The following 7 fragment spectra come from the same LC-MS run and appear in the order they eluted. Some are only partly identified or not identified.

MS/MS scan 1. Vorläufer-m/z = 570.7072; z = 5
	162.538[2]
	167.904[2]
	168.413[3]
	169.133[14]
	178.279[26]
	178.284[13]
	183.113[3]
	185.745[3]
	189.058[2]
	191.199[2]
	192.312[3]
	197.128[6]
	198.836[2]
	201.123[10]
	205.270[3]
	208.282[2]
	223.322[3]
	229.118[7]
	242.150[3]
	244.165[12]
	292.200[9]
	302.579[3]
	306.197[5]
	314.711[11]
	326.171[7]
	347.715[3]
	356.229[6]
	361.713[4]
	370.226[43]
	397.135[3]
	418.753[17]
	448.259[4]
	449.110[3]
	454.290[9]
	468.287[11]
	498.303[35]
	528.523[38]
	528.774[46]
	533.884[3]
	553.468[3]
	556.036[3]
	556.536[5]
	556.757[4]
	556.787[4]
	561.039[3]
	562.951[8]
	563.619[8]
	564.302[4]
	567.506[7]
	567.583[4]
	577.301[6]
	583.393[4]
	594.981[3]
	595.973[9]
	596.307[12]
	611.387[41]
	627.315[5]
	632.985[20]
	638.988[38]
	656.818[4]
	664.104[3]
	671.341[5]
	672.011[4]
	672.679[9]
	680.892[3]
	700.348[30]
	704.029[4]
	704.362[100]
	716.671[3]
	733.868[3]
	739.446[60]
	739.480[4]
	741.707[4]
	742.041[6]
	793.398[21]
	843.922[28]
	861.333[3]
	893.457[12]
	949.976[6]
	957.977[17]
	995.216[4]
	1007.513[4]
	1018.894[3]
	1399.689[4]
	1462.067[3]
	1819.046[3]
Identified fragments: 448.259 (y4) | 577.301 (y5) | 1399.689 (y12) | 700.348 (y12(2+)) | 793.398 (y14(2+)) | 843.922 (y15(2+)) | 562.951 (y15(3+)) | 893.457 (y16(2+)) | 595.973 (y16(3+)) | 957.977 (y17(2+)) | 638.988 (y17(3+)) | 1007.513 (y18(2+)) | 672.011 (y18(3+)) | 704.362 (y19(3+)) | 498.303 (b4) | 611.387 (b5) | 306.197 (b5(2+)) | 739.446 (b6) | 370.226 (b6(2+)) | 418.753 (b7(2+)) | 468.287 (b8(2+)) | 361.713 (b6-NH3(2+)) | 583.393 (a5) | 169.133 (int(PV-CO)) | 183.113 (int(VT-H2O)) | 197.128 (int(PV)) | 201.123 (int(VT)) | 229.118 (int(VE)) | 242.150 (int(IQ)) | 326.171 (int(PVE)) | 596.307 (y16(3+) 13C)
Proposed peptides:
1. VREIIQPVEVTSVPHSHQHVEGMIK (probable)
Source protein: Chemotaxis protein CheV (cheV, P37599)
Measured neutral mass: 2848.500 Da
Residues the ladder does not order: V1-I4, S12-V13, P14-V20, G22-K25

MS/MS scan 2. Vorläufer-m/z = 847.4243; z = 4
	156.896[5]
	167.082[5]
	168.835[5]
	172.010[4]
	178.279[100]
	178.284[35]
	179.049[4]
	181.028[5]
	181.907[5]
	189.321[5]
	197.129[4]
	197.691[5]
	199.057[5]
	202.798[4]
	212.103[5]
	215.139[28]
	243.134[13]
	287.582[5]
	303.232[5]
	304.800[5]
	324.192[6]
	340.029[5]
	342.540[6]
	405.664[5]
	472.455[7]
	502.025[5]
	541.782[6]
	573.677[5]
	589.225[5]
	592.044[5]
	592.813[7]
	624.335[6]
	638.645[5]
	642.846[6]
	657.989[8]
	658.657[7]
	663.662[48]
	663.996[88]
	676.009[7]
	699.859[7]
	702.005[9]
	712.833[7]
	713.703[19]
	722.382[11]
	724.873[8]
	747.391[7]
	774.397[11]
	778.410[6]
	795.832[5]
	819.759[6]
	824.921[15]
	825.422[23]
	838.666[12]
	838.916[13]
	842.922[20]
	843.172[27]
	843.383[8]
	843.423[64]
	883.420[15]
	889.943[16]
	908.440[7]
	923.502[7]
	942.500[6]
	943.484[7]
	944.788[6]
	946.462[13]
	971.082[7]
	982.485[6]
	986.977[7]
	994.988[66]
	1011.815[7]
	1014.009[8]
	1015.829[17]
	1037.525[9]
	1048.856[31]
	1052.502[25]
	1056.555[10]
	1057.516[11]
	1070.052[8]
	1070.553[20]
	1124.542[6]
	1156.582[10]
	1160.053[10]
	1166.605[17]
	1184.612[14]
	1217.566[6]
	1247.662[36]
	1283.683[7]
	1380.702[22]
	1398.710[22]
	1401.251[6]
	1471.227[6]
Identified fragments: 883.420 (y7) | 774.397 (y13(2+)) | 824.921 (y14(2+)) | 946.462 (y16(2+)) | 994.988 (y17(2+)) | 663.662 (y17(3+)) | 1052.502 (y18(2+)) | 702.005 (y18(3+)) | 1015.829 (y26(3+)) | 1048.856 (y27(3+)) | 243.134 (b2) | 1184.612 (b10) | 592.813 (b10(2+)) | 1283.683 (b11) | 1398.710 (b12) | 699.859 (b12(2+)) | 324.192 (b3-H2O) | 1166.605 (b10-H2O) | 1380.702 (b12-H2O) | 215.139 (a2) | 842.922 (precursor-H2O(4+)) | 843.172 (precursor-NH3(4+)) | 663.996 (y17(3+) 13C) | 825.422 (y14(2+) 13C) | 843.423 (precursor-NH3(4+) 13C)
Proposed peptides:
1. ELVTLRLEDDVDPNETTGQHLKPAEFYEK (probable)
Source protein: tRNA uridine(34) hydroxylase (trhO, O31457)
Measured neutral mass: 3385.668 Da
Residues the ladder does not order: E1-L2, T4-D10, N14-E15, T17-K22, P23-K29

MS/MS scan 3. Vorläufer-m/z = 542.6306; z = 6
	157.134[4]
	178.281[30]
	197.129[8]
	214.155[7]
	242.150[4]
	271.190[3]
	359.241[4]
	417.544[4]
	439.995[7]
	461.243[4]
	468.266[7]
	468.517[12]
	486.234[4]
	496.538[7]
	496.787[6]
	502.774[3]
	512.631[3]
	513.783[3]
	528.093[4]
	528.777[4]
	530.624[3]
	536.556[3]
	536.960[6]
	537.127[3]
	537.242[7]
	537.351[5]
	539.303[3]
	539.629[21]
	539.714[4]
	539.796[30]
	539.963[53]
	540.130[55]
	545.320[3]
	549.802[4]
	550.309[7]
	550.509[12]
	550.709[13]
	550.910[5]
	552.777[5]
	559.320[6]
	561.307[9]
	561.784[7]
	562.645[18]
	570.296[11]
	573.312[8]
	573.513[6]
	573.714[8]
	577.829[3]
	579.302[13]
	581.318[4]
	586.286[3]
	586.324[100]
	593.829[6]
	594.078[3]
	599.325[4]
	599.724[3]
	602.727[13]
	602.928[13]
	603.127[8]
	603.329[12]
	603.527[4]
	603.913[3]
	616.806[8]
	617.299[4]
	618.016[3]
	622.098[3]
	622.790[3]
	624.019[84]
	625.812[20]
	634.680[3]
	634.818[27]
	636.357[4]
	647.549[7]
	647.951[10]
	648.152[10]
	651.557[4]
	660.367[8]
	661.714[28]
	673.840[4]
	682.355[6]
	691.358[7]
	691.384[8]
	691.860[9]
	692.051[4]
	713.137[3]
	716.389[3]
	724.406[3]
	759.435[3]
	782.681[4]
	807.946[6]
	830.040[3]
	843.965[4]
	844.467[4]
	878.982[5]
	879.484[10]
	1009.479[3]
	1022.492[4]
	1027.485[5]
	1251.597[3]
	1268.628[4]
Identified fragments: 359.241 (y3) | 559.320 (y5) | 660.367 (y6) | 759.435 (y7) | 561.307 (y10(2+)) | 807.946 (y14(2+)) | 562.645 (y15(3+)) | 878.982 (y16(2+)) | 586.324 (y16(3+)) | 624.019 (y17(3+)) | 661.714 (y18(3+)) | 242.150 (b2) | 1268.628 (b11) | 634.818 (b11(2+)) | 691.358 (b12(2+)) | 486.234 (b4-H2O) | 599.325 (b5-H2O) | 1022.492 (b9-NH3) | 561.784 (b10-H2O(2+)) | 1251.597 (b11-NH3) | 625.812 (b11-H2O(2+)) | 682.355 (b12-H2O(2+)) | 214.155 (a2) | 539.629 (precursor-H2O(6+)) | 539.796 (precursor-NH3(6+)) | 539.963 (precursor-NH3(6+) 13C) | 540.130 (precursor-NH3(6+) 13C2) | 691.860 (b12(2+) 13C)
Proposed peptides:
1. QIFDIHGLDTQIIAASIRHPQHVTEAALR (probable)
Source protein: Transaldolase (tal, P19669)
Measured neutral mass: 3249.740 Da
Residues the ladder does not order: Q1-I2, F3-Q11, S16-H19, P20-H22, E25-A26, A27-R29

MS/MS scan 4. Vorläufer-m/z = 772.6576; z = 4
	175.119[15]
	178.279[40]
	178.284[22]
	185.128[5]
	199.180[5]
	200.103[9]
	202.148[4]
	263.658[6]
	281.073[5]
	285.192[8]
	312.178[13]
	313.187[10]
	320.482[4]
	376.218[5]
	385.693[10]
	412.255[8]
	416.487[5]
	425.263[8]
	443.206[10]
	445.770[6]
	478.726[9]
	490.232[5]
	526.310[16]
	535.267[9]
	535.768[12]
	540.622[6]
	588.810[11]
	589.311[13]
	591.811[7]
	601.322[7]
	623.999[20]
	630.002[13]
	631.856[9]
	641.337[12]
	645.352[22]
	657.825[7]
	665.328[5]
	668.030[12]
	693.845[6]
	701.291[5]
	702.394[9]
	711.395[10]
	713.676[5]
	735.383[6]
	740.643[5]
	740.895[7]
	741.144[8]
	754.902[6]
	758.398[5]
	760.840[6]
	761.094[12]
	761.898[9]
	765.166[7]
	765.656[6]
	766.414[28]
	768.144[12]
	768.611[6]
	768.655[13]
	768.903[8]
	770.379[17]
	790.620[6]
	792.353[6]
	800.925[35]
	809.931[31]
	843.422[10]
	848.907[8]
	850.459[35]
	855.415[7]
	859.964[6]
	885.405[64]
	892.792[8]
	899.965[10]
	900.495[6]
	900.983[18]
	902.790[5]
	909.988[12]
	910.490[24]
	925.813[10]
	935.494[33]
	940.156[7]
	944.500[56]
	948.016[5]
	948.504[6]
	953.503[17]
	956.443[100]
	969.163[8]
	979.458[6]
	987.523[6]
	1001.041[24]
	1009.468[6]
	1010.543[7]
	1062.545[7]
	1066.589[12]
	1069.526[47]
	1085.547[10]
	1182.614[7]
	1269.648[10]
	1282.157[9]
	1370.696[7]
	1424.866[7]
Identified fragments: 175.119 (y1) | 312.178 (y2) | 425.263 (y3) | 526.310 (y4) | 263.658 (y4(2+)) | 641.337 (y5) | 770.379 (y6) | 385.693 (y6(2+)) | 885.405 (y7) | 443.206 (y7(2+)) | 956.443 (y8) | 478.726 (y8(2+)) | 1069.526 (y9) | 535.267 (y9(2+)) | 1182.614 (y10) | 591.811 (y10(2+)) | 1269.648 (y11) | 1370.696 (y12) | 735.383 (y13(2+)) | 843.422 (y15(2+)) | 899.965 (y16(2+)) | 1085.547 (y19(2+)) | 892.792 (y23(3+)) | 925.813 (y24(3+)) | 740.643 (y26(4+)) | 758.398 (y27(4+)) | 200.103 (b3) | 313.187 (b4) | 412.255 (b5) | 588.810 (b11(2+)) | 645.352 (b12(2+)) | 766.414 (b14(2+)) | 809.931 (b15(2+)) | 909.988 (b17(2+)) | 953.503 (b18(2+)) | 1066.589 (b20(2+)) | 711.395 (b20(3+)) | 800.925 (b15-H2O(2+)) | 850.459 (b16-H2O(2+)) | 900.983 (b17-H2O(2+)) | 944.500 (b18-H2O(2+)) | 1001.041 (b19-H2O(2+)) | 285.192 (a4) | 185.128 (int(AI)) | 535.768 (y9(2+) 13C) | 589.311 (b11(2+) 13C) | 740.895 (y26(4+) 13C) | 741.144 (y26(4+) 13C2) | 910.490 (b17(2+) 13C)
Proposed peptides:
1. GAAIVVNRHEEILESVTSLLADEDTLHR (secure)
Source protein: Processive diacylglycerol beta-glucosyltransferase (ugtP, P54166)
Measured neutral mass: 3086.601 Da
Residues the ladder does not order: V6-H9

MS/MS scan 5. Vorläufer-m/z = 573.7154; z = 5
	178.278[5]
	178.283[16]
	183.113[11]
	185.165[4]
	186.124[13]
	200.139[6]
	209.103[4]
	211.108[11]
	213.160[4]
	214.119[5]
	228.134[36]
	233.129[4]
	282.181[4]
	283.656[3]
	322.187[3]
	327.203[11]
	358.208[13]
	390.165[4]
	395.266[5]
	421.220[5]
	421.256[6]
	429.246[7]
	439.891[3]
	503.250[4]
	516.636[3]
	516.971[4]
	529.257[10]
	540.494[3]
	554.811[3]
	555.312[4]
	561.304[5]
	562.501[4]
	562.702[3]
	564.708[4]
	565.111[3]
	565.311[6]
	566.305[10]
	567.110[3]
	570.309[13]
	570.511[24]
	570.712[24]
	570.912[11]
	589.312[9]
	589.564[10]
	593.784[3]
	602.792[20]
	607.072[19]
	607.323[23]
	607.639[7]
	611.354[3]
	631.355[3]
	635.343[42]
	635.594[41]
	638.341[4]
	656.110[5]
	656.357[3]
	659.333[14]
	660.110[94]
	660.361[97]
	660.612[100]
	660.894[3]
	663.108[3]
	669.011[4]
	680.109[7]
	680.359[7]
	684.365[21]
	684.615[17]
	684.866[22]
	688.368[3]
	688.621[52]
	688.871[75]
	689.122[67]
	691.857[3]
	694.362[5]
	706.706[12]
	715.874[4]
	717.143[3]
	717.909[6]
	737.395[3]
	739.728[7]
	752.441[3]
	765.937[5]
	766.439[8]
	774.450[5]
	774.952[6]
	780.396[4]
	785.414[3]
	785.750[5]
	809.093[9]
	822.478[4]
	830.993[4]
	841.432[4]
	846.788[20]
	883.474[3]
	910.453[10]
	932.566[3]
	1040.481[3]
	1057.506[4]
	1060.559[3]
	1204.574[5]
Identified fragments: 358.208 (y3) | 429.246 (y4) | 566.305 (y5) | 283.656 (y5(2+)) | 694.362 (y6) | 841.432 (y7) | 421.220 (y7(2+)) | 1057.506 (y9) | 529.257 (y9(2+)) | 1204.574 (y10) | 602.792 (y10(2+)) | 659.333 (y11(2+)) | 439.891 (y11(3+)) | 715.874 (y12(2+)) | 780.396 (y13(2+)) | 910.453 (y15(2+)) | 669.011 (y17(3+)) | 706.706 (y18(3+)) | 739.728 (y19(3+)) | 785.414 (y20(3+)) | 809.093 (y21(3+)) | 846.788 (y22(3+)) | 228.134 (b2) | 327.203 (b3) | 717.909 (b13(2+)) | 774.450 (b14(2+)) | 516.636 (b14(3+)) | 830.993 (b15(2+)) | 1040.481 (y9-NH3) | 593.784 (y10-H2O(2+)) | 211.108 (b2-NH3) | 631.355 (b6-NH3) | 765.937 (b14-NH3(2+)) | 822.478 (b15-NH3(2+)) | 200.139 (a2) | 570.309 (precursor-NH3(5+)) | 322.187 (int(LAH)) | 390.165 (int(PYE)) | 421.256 (int(VLAH)) | 503.250 (int(PYEI)) | 516.971 (b14(3+) 13C) | 570.511 (precursor-NH3(5+) 13C) | 570.712 (precursor-NH3(5+) 13C2) | 570.912 (precursor-NH3(5+) 13C3) | 766.439 (b14-NH3(2+) 13C) | 774.952 (b14(2+) 13C) | 785.750 (y20(3+) 13C)
Proposed peptides:
1. LNVLAHVLGKPYEIIFSEFQHAPNK (secure)
Source protein: 2-oxoglutarate dehydrogenase E1 component (odhA, P23129)
Measured neutral mass: 2863.541 Da
Residues the ladder does not order: L1-N2, G9-K10, P11-Y12, S17-E18, P23-K25

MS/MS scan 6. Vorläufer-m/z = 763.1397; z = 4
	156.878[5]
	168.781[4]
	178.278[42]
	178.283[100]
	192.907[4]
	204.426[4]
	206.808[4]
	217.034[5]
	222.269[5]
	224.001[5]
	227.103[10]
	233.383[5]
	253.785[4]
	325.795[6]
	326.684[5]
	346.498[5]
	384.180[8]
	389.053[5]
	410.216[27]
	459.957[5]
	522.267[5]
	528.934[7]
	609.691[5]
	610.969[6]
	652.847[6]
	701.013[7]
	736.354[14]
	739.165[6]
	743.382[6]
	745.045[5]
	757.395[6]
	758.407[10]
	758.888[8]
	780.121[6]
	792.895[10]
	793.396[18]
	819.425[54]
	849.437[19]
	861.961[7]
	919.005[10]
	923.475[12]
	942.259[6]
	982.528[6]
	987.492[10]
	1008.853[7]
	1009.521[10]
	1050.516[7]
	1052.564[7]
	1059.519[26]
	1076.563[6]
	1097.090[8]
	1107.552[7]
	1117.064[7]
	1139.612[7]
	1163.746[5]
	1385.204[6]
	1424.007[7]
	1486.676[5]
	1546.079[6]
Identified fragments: 819.425 (y7) | 410.216 (y7(2+)) | 1076.563 (y10) | 736.354 (b12(2+)) | 792.895 (b13(2+)) | 528.934 (b13(3+)) | 849.437 (b14(2+)) | 987.492 (b16(2+)) | 1059.519 (b18(2+)) | 1050.516 (b18-H2O(2+)) | 1107.552 (b19-NH3(2+)) | 758.888 (precursor-NH3(4+)) | 793.396 (b13(2+) 13C)
Proposed peptides:
1. YHGQMNIKEEQIILFESGIPGFLEEK (uncertain)
Measured neutral mass: 3048.530 Da

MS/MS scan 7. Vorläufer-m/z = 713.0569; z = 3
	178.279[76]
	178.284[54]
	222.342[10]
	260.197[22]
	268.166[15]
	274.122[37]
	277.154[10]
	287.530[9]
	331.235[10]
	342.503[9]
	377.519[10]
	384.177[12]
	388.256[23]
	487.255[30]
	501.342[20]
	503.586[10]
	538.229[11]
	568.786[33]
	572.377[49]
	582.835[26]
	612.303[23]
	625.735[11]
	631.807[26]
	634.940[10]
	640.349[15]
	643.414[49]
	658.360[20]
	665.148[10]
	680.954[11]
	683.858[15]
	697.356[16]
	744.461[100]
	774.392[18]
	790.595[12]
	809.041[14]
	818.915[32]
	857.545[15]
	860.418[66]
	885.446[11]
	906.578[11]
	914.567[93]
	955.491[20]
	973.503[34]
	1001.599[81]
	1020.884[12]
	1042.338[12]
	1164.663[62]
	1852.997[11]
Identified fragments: 260.197 (y2) | 331.235 (y3) | 388.256 (y4) | 501.342 (y5) | 572.377 (y6) | 643.414 (y7) | 744.461 (y8) | 857.545 (y9) | 914.567 (y10) | 1001.599 (y11) | 1164.663 (y12) | 582.835 (y12(2+)) | 274.122 (b2) | 658.360 (b6) | 860.418 (b8) | 973.503 (b9) | 640.349 (b6-H2O) | 955.491 (b9-H2O) | 277.154 (int(IY))
Proposed peptides:
1. VC[+71.0371]VATLSDIYSGITAAIGALK (probable)
Source protein: Citrate synthase 2 (citZ, P39120)
Measured neutral mass: 2136.149 Da

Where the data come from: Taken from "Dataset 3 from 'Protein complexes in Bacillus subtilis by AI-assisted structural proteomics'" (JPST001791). Sampled organism(s): Bacillus subtilis subsp. subtilis str. 168. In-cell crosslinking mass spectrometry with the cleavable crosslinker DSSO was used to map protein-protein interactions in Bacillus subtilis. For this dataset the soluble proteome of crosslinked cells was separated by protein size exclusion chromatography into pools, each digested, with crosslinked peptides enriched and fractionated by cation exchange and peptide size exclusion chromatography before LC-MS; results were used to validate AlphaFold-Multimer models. Conditions of this sample: strain: 168; material: cells, soluble proteome; treatment: in-cell crosslinking with DSSO; extract: crosslinked peptides enriched by cation exchange and size exclusion chromatography. The enzyme used for digestion was trypsin. Spectrometer: Orbitrap Fusion Lumos.